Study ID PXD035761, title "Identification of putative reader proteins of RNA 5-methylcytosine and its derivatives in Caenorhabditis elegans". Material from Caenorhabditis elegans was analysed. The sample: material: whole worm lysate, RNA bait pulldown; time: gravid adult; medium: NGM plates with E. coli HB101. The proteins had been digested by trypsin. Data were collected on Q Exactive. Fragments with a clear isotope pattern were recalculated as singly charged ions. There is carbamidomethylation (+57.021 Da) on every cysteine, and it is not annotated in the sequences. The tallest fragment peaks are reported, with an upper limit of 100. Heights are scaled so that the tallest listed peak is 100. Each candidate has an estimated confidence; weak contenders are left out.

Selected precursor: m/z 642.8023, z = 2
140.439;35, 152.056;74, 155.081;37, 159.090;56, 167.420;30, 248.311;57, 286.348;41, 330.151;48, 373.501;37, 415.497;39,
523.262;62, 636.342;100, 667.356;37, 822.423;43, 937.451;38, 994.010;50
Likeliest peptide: EAFDWLAYNR
Confidence in the match: probable
Molecular formula: C60H81N15O17 | Precursor error: -2.7 ppm | Share of listed intensity explained: 44% | Bond coverage: 4 of 9 | Protein's organism: Caenorhabditis elegans
Ions assigned: 159.090 is imm W | 330.151 is b3-H2O | 523.262 is y4 | 636.342 is y5 | 822.423 is y6 | 937.451 is y7